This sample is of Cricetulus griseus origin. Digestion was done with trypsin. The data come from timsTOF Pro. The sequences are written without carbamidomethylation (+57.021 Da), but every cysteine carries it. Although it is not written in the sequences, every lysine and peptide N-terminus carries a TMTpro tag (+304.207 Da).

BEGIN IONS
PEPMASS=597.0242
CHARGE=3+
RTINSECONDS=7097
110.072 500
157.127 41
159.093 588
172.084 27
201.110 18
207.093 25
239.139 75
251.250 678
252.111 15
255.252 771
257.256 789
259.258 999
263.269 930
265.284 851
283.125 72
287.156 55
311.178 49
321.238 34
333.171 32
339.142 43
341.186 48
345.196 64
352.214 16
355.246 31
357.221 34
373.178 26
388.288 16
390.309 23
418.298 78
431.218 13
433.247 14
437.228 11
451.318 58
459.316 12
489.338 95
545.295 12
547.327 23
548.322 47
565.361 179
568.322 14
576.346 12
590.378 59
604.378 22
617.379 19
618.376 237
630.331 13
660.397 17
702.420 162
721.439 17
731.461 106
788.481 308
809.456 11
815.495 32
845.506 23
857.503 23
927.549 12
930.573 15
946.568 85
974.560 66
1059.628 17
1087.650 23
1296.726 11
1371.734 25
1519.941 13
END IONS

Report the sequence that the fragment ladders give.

A precursor at m/z 597.0242 with charge 3+ means a neutral mass of 1788.051 Da.

Take water plus a proton (19.018) as the start and read the y series from the C-terminus:
y1 451.318: +432.300 = K(+304.21)
y2 565.361: +114.043 = N
y3 702.420: +137.059 = H
Beyond the last y ion, up to the whole peptide (MH+): 1086.64 = a gap (residues unknown)

b ladder (N-terminus first), start = proton (1.007):
b1 418.298: +417.291 = L/I with the terminal +304.21
b2 489.338: +71.040 = A
b3 618.376: +129.038 = E
b4 731.461: +113.085 = L/I
b5 788.481: +57.020 = G
b6 974.560: +186.079 = W
b7 1087.650: +113.090 = L/I
Going from the last b ion to the whole peptide (MH+ minus water): 683.40 = a gap (residues unknown)

With a calculated mass of 1788.054 Da, LAELGWLHNK is the matched peptide. These steps cannot tell L from I.

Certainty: confident
Assignments: 110.072 (imm. H), 159.093 (imm. W), 418.298 (b1), 437.228 (int WLH), 451.318 (y1), 489.338 (b2), 565.361 (y2), 590.378 (a3), 618.376 (b3), 702.420 (y3), 731.461 (b4), 788.481 (b5), 946.568 (a6), 974.560 (b6), 1087.650 (b7)